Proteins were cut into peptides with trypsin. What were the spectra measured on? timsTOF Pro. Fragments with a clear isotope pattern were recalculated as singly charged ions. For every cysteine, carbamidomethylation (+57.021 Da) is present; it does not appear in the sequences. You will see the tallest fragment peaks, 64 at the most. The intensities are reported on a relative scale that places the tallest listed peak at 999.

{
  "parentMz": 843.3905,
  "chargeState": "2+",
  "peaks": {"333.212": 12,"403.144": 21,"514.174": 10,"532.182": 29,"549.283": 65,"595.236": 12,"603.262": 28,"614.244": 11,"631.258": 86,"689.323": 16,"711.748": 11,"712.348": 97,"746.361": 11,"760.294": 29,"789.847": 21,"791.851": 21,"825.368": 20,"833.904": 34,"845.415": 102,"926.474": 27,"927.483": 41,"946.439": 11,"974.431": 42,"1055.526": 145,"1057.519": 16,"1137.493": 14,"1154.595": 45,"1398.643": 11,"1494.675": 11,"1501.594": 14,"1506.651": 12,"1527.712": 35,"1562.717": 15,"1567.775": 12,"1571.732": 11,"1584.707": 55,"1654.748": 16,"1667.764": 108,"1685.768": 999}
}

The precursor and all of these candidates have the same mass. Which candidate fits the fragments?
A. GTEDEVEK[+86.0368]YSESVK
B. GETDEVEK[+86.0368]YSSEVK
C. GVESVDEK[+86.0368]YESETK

The peptide is GTEDEVEK[+86.0368]YSESVK (A). Match counts for b and y ions: 14 for A, 12 for B and 0 for C.

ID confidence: probable, 90%
Assigned peaks: 333.212 = y3, 549.283 = y5, 712.348 = y6, 926.474 = y7, 1055.526 = y8, 1154.595 = y9, 1398.643 = y11, 1527.712 = y12, 403.144 = b4, 532.182 = b5, 631.258 = b6, 760.294 = b7, 974.431 = b8, 1137.493 = b9, 514.174 = b5-H2O, 603.262 = a6, 946.439 = a8, 1685.768 = parent